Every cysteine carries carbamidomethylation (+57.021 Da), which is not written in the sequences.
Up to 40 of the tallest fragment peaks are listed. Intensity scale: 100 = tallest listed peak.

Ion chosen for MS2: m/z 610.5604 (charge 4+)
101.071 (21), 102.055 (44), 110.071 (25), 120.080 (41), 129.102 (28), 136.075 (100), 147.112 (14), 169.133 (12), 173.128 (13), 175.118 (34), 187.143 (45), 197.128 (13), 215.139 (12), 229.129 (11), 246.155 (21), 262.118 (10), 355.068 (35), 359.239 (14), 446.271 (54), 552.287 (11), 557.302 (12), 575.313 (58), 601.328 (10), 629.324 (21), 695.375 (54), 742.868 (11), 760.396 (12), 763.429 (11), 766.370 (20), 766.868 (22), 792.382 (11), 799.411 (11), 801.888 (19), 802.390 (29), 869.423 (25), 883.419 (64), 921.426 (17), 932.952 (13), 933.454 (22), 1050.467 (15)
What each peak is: y1 175.118, y2 246.155, y3 359.239, y4 446.271, y5 575.313, y12++ 695.375, b2 215.139, b5 629.324, b6 792.382, b7 921.426, b8 1050.467, b12++ 766.370, b13++ 801.888, b14++ 883.419, b15++ 932.952, y2-NH3 229.129, y5-H2O 557.302, b2-H2O 197.128, a2 187.143, a5 601.328, imm(E) 102.055, imm(Y) 136.075, b12++ 13C 766.868, b13++ 13C 802.390, b15++ 13C 933.454
Putative IDs:
1) ITREEYEEPIRDAYVESLAR (99%)
Chemical formula: C106H167N29O37; Precursor mass error: +1.9 ppm; Precursor neutral mass: 2438.212 Da; Stretches of unproven order: I1-T2, R3-E5, P9-D12

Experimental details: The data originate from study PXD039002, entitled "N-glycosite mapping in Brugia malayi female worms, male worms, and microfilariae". Sample: Brugia malayi. The sample: material: whole worms; time: adult male; treatment: PNGase F deglycosylation in 18O water; extract: total tryptic peptides (no enrichment). The digestion used trypsin. Which instrument? Q Exactive.